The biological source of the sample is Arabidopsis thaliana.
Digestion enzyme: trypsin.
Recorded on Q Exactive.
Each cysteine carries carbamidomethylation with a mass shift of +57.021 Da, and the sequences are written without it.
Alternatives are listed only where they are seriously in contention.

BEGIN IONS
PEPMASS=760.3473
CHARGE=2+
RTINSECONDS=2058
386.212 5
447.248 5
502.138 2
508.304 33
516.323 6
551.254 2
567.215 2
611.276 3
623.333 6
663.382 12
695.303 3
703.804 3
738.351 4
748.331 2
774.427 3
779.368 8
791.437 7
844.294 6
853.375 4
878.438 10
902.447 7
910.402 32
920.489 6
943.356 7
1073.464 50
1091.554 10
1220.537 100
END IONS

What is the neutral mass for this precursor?
1518.680 Da, the result of (m/z minus 1.00728) times 2.

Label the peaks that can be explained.
508.304: y4
623.333: y5 +D
738.351: y6 +D
853.375: y7 +D
910.402: y8 +G
1073.464: y9 +Y
1220.537: y10 +F
703.804: y11++ +W
695.303: y11-NH3++

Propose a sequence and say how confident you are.
IWFYGDDDPVHR
How sure: fairly confident, 90%

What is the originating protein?
Presequence protease 1, chloroplastic/mitochondrial (PREP1, Q9LJL3), residues 322 to 333; number of other genes with the same peptide: 7.

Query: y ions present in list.
y4, y5, y6, y7, y8, y9, y10 and y11.